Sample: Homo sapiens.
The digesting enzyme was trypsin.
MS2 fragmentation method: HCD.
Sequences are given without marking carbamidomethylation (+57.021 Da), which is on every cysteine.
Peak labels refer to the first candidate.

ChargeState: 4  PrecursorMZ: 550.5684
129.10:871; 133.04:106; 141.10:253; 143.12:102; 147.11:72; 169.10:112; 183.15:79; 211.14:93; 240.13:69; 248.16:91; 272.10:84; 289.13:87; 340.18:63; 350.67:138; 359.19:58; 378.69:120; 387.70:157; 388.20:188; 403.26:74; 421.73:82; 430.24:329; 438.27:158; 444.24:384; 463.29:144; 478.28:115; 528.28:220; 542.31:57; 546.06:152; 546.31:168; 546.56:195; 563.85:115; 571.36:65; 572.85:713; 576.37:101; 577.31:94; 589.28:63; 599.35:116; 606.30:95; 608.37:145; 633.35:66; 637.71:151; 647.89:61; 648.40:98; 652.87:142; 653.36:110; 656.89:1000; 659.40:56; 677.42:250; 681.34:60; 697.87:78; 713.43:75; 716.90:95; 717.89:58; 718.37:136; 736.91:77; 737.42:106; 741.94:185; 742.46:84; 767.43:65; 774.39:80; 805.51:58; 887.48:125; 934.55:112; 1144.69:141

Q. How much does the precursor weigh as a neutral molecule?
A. Subtract 1.00728 from the m/z and multiply the result by 4: 2198.244 Da.

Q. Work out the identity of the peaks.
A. y1-18 = 129.10 | a1 = 133.04 | internal PA-28 = 141.10 | y1 = 147.11 | internal PA = 169.10 | internal LP-28 = 183.15 | internal LP = 211.14 | y2 = 248.16 | b2-17 = 272.10 | b2 = 289.13 | internal PIE = 340.18 | b6-17^2 = 350.67 | b6^2 = 359.19 | b7-18^2 = 378.69 | b7^2 = 387.70 | b3 = 388.20 | y7^2 = 403.26 | y12^3 = 438.27 | b8^2 = 444.24 | y4 = 463.29 | b10^2 = 528.28 | precursor-18^4 = 546.06 | precursor-17^4 = 546.31 | precursor-17^4 M+1 = 546.56 | y10-18^2 = 563.85 | y10^2 = 572.85 | y5 = 576.37 | b5 = 589.28 | y11^2 = 608.37 | b12^2 = 633.35 | y18^3 = 637.71 | y12-18^2 = 647.89 | y12^2 = 656.89 | y6-18 = 659.40 | y6 = 677.42 | b13^2 = 697.87 | y13^2 = 713.43 | y14^2 = 741.94 | b7 = 774.39 | y7 = 805.51 | b8 = 887.48 | y8 = 934.55 | y10 = 1144.69

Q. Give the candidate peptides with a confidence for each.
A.
- CKVSNKGLPAPIEKTISKTK - confident, 99%

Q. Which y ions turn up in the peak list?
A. y1, y2, y4, y5, y6, y7, y8, y10, y11, y12, y13, y14 and y18.